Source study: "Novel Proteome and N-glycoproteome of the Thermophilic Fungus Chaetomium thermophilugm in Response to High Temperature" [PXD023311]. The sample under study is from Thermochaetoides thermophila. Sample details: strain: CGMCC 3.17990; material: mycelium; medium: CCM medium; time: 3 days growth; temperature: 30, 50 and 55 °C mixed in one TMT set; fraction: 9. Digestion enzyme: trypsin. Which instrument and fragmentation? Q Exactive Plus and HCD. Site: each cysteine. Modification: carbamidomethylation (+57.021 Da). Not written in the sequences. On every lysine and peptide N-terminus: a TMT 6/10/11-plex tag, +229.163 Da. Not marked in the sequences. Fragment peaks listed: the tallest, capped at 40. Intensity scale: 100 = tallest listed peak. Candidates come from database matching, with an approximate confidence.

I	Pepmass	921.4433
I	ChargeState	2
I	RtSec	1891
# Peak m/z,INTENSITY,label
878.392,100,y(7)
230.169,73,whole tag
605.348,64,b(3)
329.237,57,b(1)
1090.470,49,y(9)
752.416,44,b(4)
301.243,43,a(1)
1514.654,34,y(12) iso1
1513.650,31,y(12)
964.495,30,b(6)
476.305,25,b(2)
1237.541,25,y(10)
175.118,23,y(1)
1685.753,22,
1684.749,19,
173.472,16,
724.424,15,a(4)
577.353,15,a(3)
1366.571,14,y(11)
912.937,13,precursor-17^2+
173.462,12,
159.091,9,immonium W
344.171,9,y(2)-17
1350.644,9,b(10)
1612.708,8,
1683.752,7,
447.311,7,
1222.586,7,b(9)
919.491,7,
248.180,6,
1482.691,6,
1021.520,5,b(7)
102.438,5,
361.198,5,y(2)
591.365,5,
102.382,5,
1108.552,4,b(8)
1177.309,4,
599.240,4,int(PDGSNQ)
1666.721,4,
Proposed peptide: VFEFPDGSNQMWR, 99%
Mods: only the fixed ones
Precursor mass error: -2.7 ppm
Intensity explained: 84%
Bonds covered: 11 of 12
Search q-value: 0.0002
Protein match: Actin-related protein 4 (CTHT_0055020, G0SBW4)
Residues: 320-332
Protein's organism: Chaetomium thermophilum